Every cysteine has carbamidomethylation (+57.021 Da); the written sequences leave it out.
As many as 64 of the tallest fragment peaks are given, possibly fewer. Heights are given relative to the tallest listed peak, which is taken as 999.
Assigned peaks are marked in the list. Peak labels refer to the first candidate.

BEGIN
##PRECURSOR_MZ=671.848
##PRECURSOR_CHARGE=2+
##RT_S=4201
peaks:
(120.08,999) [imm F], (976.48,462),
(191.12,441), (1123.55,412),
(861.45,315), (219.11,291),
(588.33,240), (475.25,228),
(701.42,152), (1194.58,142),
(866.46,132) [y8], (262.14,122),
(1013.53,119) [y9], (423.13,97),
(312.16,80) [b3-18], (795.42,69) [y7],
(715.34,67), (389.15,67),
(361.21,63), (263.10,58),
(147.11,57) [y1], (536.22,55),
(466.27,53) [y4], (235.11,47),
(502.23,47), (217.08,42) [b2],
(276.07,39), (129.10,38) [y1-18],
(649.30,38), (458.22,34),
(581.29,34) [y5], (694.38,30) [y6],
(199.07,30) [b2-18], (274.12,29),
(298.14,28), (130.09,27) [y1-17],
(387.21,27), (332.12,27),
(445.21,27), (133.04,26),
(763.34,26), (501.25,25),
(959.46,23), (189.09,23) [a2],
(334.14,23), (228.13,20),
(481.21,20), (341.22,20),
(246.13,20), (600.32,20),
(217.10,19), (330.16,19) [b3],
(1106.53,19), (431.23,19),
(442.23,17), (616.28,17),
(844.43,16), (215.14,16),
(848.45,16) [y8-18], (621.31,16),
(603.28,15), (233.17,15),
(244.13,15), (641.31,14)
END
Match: DTLFATIDGYVK
Estimated probability: 99%
Modifications: none; Cleavages seen: 8 of 11; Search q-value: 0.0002; Precursor neutral mass: 1341.681 Da; Peptide ends: one end was not made by the enzyme

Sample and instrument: Cleavage enzyme: trypsin. Recorded on Orbitrap Exploris 480.